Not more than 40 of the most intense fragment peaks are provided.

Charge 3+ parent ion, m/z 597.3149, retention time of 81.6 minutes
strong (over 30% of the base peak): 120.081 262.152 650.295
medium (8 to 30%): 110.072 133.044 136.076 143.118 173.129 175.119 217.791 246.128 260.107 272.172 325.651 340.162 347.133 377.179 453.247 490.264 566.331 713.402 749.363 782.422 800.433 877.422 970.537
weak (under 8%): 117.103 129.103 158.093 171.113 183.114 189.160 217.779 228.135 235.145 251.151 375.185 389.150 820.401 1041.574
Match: TTHLLFSLGAVC(+57.02)LDSR (prob. 0.99)
Elemental formula: C78H128N22O24S
Theoretical neutral mass: 1788.9193 Da
Error: +2.0 ppm
Matched intensity: 85%
Bonds covered: 13 of 15
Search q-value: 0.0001
Protein match: Zinc finger ZZ-type and EF-hand domain-containing protein 1 (ZZEF1, O43149)
Protein positions: 2181-2196
Fragment annotation:
175.12,y1
262.15,y2
377.18,y3
490.26,y4
650.30,y5
325.65,y5++
749.36,y6
375.19,y6++
820.40,y7
877.42,y8
340.16,b3
453.25,b4
566.33,b5
713.40,b6
800.43,b7
970.54,b9
1041.57,b10
158.09,y1-NH3
782.42,b7-H2O
143.12,LG-CO internal
171.11,LG internal
228.14,GAV internal
251.15,HL internal
260.11,VC(+57.02) internal
389.15,C(+57.02)LD internal
110.07,imm(H)
120.08,imm(F)
133.04,imm(C(cam))

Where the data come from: The analysed material came from Homo sapiens. Lysis in SDC buffer, reduction/alkylation, trypsin/LysC digestion; basic reversed-phase fractionation into 96 fractions concatenated into pools; K-ε-GG antibody diGly enrichment; nanoLC (50 cm C18) on Q Exactive HF-X, DDA Top12 HCD for library. Experimental condition: strain: U2OS; material: cells; treatment: MG132 (proteasome inhibitor); dose: 10 µM; time: 4 h; medium: DMEM with 10% fetal bovine serum; extract: diGly (K-ε-GG) antibody enrichment; fraction: pool P1. The sample was digested using trypsin. The technique used to fragment the peptides was HCD.